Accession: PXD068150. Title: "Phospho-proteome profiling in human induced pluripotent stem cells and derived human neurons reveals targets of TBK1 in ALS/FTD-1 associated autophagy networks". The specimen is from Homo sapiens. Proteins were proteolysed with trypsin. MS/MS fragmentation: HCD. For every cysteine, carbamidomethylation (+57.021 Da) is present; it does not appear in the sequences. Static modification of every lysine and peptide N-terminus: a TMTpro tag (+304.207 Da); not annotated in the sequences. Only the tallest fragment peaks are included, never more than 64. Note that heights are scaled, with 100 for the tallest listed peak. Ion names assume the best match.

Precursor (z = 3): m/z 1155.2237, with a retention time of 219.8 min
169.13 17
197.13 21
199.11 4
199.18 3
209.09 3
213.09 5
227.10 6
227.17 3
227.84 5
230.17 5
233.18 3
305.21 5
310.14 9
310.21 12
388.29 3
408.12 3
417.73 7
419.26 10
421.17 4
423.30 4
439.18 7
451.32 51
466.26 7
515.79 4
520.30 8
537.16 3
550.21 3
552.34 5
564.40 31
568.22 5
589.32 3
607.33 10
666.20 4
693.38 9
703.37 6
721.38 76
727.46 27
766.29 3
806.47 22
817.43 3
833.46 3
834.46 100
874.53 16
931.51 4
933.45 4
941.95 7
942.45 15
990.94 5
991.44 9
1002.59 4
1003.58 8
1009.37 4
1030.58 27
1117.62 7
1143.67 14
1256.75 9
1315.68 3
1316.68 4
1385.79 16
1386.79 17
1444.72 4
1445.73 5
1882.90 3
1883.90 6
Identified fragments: y1 +K = 451.32, y2 +I = 564.40, y3 +Y = 727.46, y4 +F = 874.53, y5 +E = 1003.58, y6 +N = 1117.62, b1 +N = 419.26, b2 +T = 520.30, b3 +S = 607.33, b4 +N = 721.38, b5 +I = 834.46, b6 +P = 931.51, b7 +V = 1030.58, b8 +I = 1143.67, b9 +L = 1256.75, b10 +E = 1385.79, y8-H3PO4 = 1315.68, y9-H3PO4 = 1444.72, y13-H3PO4++ = 990.94, b3-H2O = 589.32, b4-H2O = 703.37, b5-NH3 = 817.43, a4 = 693.38, a5 = 806.47, a7 = 1002.59, PV-CO internal = 169.13, PV internal = 197.13, EP-CO internal = 199.11, IL-CO internal = 199.18, EP-H2O internal = 209.09, EP internal = 227.10, IL internal = 227.17, IPV internal = 310.21, PET[Phospho] internal = 408.12, IPVI internal = 423.30, EPET[Phospho] internal = 537.16, PVILE internal = 552.34, PET[Phospho]EE internal = 666.20, whole tag = 305.21, y13-H3PO4++ isotope = 991.44, y8-H3PO4 isotope = 1316.68, b10 isotope = 1386.79, y9-H3PO4 isotope = 1445.73
Assignment: NTSNIPVILEPET[Phospho]EES[Phospho]ENEFYIK [almost certain]
Calculated monoisotopic mass: 3462.6382 Da
Share of listed intensity explained: 84%
Backbone bonds with an ion: 16 of 22
Protein: Mis18-binding protein 1 (MIS18BP1, Q6P0N0)
Location: 809-831
Order not shown by the fragments: P11-E17